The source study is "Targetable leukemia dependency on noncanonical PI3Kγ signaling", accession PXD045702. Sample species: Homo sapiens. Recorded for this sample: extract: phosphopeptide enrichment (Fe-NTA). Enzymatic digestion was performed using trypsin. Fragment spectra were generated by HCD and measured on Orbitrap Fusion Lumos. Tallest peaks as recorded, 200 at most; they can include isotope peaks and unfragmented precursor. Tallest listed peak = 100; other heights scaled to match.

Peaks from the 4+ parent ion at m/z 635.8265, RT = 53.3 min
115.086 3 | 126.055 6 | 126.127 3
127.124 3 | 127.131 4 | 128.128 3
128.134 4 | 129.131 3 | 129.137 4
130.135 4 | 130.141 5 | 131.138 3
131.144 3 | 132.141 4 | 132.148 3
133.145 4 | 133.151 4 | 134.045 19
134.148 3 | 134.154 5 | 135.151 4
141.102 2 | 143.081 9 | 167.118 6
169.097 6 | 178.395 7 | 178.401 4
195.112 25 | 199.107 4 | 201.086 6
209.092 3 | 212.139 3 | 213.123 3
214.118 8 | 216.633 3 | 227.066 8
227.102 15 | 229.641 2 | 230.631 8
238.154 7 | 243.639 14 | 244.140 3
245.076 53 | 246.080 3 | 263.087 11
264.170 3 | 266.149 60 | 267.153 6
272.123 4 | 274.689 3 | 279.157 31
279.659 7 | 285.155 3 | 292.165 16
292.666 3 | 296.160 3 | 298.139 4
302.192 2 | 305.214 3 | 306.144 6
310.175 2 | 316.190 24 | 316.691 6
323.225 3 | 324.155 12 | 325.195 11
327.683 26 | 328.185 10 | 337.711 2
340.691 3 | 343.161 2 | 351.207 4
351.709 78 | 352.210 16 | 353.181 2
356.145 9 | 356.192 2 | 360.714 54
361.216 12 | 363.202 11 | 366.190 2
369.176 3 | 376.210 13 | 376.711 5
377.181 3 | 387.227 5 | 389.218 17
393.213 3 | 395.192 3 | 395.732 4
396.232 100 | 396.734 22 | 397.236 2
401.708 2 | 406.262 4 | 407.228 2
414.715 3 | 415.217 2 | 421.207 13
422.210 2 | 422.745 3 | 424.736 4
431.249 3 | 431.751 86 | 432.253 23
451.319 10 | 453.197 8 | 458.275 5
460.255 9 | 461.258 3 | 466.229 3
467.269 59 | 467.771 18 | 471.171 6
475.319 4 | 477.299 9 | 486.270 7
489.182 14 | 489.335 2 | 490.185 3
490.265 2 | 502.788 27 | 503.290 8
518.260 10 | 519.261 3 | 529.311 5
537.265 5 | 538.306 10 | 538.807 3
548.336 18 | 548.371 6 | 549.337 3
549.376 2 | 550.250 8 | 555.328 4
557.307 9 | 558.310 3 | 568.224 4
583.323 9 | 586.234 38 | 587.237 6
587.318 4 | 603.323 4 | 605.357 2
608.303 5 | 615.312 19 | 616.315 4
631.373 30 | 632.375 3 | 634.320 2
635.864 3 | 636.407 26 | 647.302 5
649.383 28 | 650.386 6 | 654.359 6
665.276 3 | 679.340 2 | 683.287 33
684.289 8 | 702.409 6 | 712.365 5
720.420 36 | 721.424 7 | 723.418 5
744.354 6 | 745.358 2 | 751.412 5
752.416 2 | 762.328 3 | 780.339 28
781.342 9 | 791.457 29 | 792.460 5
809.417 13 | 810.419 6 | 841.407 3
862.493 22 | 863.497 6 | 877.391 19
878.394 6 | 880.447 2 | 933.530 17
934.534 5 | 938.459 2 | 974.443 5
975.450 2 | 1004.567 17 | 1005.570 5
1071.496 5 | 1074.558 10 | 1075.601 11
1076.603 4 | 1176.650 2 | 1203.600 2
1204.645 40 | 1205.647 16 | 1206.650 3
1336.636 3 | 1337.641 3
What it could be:
#1 (+304.21)-TAATAAAAAAEPPAPPPPPPPEED (99%)
Elemental formula: C107[13C]7H175N25[15N]2O38; Precursor error: +0.1 ppm; Cleavages seen: 19 of 23; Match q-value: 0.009; Species: Homo sapiens; Cleavage: one end was not made by the enzyme
Marked peaks: y2 263.087, y4 489.182, y5 586.234, y6 683.287, y7 780.339, y8 877.391, y9 974.443, y10 1071.496, y13 1336.636, b1 406.262, b2 477.299, b3 548.336, b4 649.383, b5 720.420, b6 791.457, b7 862.493, b8 933.530, b9 1004.567, b10 1075.601, b11 1204.645, y2-H2O 245.076, y4-H2O 471.171, y5-H2O 568.224, y6-H2O 665.276, y7-H2O 762.328, b4-H2O 631.373, b5-H2O 702.409, a11 1176.650, int(AAA) 214.118, int(PPA) 266.149, int(AAE) 272.123, int(AAAA) 285.155, int(PPP) 292.165, int(AEP) 298.139, int(EPP-H2O) 306.144, int(EPP) 324.155, int(AAAE) 343.161, int(PEE) 356.145, int(PPAP) 363.202, int(AAEP) 369.176, int(PPPP) 389.218, int(AEPP) 395.192, int(PPPE) 421.207, int(PPEE) 453.197, int(PPAPP) 460.255, int(PPPPP) 486.270, int(PPPPE) 518.260, int(PPPEE) 550.250, int(PPAPPP) 557.307, int(PPPPPP) 583.323, int(PPPPPE) 615.312, int(PPPPEE) 647.302, intact tag 305.214, reporter ion 126.127, reporter ion 127.124, reporter ion 127.131, reporter ion 128.128, reporter ion 128.134, reporter ion 129.131, reporter ion 129.137, reporter ion 130.135, reporter ion 130.141, reporter ion 131.138, reporter ion 131.144, reporter ion 132.141, reporter ion 132.148, reporter ion 133.145, reporter ion 133.151, reporter ion 134.148, reporter ion 134.154, reporter ion 135.151, y2-H2O M+1 246.080, int(PPA) M+1 267.153, int(PPPE) M+1 422.210, int(PPAPP) M+1 461.258, y4 M+1 490.185, int(PPPPE) M+1 519.261, b3 M+1 549.337, int(PPAPPP) M+1 558.310, y5 M+1 587.237, int(PPPPPE) M+1 616.315, b4-H2O M+1 632.375, b4 M+1 650.386, y6 M+1 684.289, b5 M+1 721.424, y7 M+1 781.342, b6 M+1 792.460, b7 M+1 863.497, y8 M+1 878.394, b8 M+1 934.534, y9 M+1 975.450, b9 M+1 1005.570, b10 M+1 1076.603, b11 M+1 1205.647, b11 M+2 1206.650, y13 M+1 1337.641